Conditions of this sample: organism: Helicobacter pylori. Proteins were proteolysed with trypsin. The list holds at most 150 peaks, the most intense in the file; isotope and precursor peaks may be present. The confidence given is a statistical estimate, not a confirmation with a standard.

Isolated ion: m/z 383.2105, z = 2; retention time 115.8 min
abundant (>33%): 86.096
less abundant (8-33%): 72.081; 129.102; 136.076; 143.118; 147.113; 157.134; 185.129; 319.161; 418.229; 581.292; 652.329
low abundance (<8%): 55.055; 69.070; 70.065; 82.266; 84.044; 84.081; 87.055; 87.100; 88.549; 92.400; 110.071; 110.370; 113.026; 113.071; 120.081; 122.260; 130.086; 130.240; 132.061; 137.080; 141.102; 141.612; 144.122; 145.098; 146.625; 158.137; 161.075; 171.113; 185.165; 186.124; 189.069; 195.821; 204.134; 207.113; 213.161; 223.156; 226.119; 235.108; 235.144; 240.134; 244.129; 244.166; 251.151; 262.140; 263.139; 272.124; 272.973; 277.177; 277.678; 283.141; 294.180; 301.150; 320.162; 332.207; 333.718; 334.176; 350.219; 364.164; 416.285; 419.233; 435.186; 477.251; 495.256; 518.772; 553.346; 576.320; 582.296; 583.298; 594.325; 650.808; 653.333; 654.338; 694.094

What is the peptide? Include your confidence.
IAYVGDK, firm, 99%

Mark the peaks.
mz,ion
72.08,imm. V
84.08,imm. K-NH3
86.10,imm. L/I
87.10,imm. L/I isotope
129.10,y1-H2O
130.09,y1-NH3
136.08,imm. Y
137.08,imm. Y isotope
147.11,y1
157.13,a2
158.14,a2 isotope
185.13,b2
207.11,int AY-CO
235.11,int AY
235.14,int YV-CO
244.13,y2-H2O
262.14,y2
263.14,int YV
272.12,int VGD
301.15,y3-H2O
319.16,y3
320.16,int YVG
334.18,int AYV
418.23,y4
419.23,y4 isotope
435.19,int YVGD
581.29,y5
582.30,y5 isotope
583.30,y5 2nd isotope
652.33,y6
653.33,y6 isotope
654.34,y6 2nd isotope

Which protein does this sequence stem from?
Heme oxygenase HugZ (hugZ, O25087, Helicobacter pylori), residues 235 to 241.

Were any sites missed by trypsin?
The peptide contains none.

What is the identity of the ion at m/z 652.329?
For m/z 652.329, the assignment is y6: the last 6 residues (AYVGDK), charge 1+.